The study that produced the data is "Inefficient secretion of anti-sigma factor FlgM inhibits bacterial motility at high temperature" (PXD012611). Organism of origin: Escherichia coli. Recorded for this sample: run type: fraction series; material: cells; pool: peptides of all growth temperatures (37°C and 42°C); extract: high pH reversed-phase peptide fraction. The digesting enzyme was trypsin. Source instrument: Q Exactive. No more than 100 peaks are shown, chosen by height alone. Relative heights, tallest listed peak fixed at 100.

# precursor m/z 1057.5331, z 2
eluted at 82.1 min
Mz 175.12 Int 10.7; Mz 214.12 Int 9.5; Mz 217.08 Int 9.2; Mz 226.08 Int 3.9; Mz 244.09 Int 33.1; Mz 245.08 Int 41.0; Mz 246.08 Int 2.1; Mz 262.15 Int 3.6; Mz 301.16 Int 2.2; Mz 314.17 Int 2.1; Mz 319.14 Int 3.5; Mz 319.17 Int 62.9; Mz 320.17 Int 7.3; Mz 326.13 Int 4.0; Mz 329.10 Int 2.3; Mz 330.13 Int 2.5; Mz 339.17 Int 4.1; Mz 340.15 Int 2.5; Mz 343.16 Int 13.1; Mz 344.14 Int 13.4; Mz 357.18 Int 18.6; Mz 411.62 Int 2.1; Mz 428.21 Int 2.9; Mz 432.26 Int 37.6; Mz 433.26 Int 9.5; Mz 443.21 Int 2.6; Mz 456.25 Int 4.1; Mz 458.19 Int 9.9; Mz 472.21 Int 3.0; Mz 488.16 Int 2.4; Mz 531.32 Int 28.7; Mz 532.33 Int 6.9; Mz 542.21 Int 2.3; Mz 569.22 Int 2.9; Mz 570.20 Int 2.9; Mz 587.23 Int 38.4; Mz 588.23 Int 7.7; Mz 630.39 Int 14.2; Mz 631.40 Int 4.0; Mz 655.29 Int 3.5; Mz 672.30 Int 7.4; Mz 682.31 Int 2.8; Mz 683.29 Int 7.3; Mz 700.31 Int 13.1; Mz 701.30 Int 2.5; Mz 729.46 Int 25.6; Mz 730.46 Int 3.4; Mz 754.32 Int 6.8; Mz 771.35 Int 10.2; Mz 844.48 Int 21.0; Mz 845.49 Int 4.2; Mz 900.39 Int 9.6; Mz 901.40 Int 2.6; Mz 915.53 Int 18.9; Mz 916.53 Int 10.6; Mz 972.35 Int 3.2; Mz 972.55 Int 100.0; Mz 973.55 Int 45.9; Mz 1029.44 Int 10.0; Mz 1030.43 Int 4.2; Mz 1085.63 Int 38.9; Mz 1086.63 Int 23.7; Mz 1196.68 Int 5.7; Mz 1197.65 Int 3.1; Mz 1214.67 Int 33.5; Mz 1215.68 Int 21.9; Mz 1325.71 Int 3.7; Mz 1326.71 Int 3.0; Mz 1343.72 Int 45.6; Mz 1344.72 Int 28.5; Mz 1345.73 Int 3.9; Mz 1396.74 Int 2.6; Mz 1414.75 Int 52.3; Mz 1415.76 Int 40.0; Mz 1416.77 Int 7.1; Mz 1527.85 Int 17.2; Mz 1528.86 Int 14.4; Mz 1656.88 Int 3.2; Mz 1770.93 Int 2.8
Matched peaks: y1 = 175.12, VN internal = 214.12, a2 = 217.08, NE-H2O internal = 226.08, NE internal = 244.09, b2 = 245.08, b2+i = 246.08, y2 = 262.15, y3-H2O = 301.16, ELA internal = 314.17, y3 = 319.17, y3+i = 320.17, b3-H2O = 326.13, AEE internal = 330.13, NEL-H2O internal = 339.17, EVN internal = 343.16, b3 = 344.14, NEL internal = 357.18, NELA internal = 428.21, y4 = 432.26, y4+i = 433.26, ELAE internal = 443.21, VNEL internal = 456.25, b4 = 458.19, EVNE internal = 472.21, y5 = 531.32, y5+i = 532.33, b5-H2O = 569.22, b5-NH3 = 570.20, b5 = 587.23, b5+i = 588.23, y6 = 630.39, y6+i = 631.40, b6-H2O = 682.31, b6-NH3 = 683.29, b6 = 700.31, y7 = 729.46, y7+i = 730.46, b7-NH3 = 754.32, b7 = 771.35, y8 = 844.48, y8+i = 845.49, b8 = 900.39, b8+i = 901.40, y9 = 915.53, y9+i = 916.53, y10 = 972.55, y10+i = 973.55, b9 = 1029.44, b9+i = 1030.43, y11 = 1085.63, y11+i = 1086.63, y12-NH3 = 1197.65, y12 = 1214.67, y12+i = 1215.68, y13-H2O = 1325.71, y13-H2O+i = 1326.71, y13 = 1343.72, y13+i = 1344.72, y13+2i = 1345.73, y14-H2O = 1396.74, y14 = 1414.75, y14+i = 1415.76, y14+2i = 1416.77, y16 = 1656.88, y17 = 1770.93
Sequence: DEVNELAEELGADVVVIGSR - 0.99
Mods: none
Calculated monoisotopic mass: 2113.0539 Da
Error: -1.1 ppm
From protein: Universal stress protein G (uspG, Q8XBT3)
Species: Escherichia coli
Measured neutral mass: 2113.052 Da
Residues whose order the peaks leave open: D1-E2